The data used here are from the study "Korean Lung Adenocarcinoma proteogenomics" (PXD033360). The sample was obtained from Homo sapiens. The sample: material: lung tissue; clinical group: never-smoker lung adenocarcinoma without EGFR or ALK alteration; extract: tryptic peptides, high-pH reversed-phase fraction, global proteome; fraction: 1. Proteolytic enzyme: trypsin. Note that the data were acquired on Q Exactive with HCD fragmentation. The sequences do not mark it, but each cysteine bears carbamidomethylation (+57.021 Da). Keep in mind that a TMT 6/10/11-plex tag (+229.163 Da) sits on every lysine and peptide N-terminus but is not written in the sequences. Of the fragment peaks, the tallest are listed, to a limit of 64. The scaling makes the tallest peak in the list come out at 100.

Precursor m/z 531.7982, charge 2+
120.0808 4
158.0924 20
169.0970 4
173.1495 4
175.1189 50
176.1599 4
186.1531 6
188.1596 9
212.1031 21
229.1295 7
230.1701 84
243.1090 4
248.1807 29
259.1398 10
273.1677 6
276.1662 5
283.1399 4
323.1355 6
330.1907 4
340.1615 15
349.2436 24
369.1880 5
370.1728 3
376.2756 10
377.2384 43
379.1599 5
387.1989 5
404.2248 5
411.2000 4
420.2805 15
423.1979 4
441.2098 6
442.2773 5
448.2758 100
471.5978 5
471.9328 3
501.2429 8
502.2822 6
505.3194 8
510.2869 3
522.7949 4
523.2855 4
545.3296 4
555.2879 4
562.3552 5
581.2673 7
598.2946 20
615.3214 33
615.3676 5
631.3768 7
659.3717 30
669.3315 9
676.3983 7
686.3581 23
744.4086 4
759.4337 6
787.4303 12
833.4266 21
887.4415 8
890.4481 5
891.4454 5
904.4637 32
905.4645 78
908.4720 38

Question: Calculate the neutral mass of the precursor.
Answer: 1061.582 Da, i.e. (m/z − 1.00728) × 2.

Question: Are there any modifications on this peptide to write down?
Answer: None.

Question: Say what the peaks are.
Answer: immonium F at 120.0808; y1-NH3 at 158.0924; int(AP) at 169.0970; y1 at 175.1189; int(PN) at 212.1031; tag ion at 230.1701; int(NQ) at 243.1090; y2-NH3 at 259.1398; y2 at 276.1662; int(APN) at 283.1399; int(PNQ) at 340.1615; a1 at 349.2436; b1 at 377.2384; y3-NH3 at 387.1989; y3 at 404.2248; int(APNQ) at 411.2000; a2 at 420.2805; int(PNQT) at 441.2098; b2 at 448.2758; y4-NH3 at 501.2429; p-H2O^2+ at 522.7949; p-NH3^2+ at 523.2855; b3 at 545.3296; y5-NH3 at 598.2946; y5 at 615.3214; a4 at 631.3768; b4 at 659.3717; y6-NH3 at 669.3315; y6 at 686.3581; a5 at 759.4337; b5 at 787.4303

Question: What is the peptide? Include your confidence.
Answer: FAPNQTR
Assignment confidence: almost certain

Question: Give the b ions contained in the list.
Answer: b1, b2, b3, b4 and b5.

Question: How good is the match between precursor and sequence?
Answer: Taking 531.7983 as the calculated m/z, the error equals -0.2 ppm.

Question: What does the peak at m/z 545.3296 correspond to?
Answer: The peak at m/z 545.3296 is the ion b3, which here means the first 3 residues (FAP), charge 1+.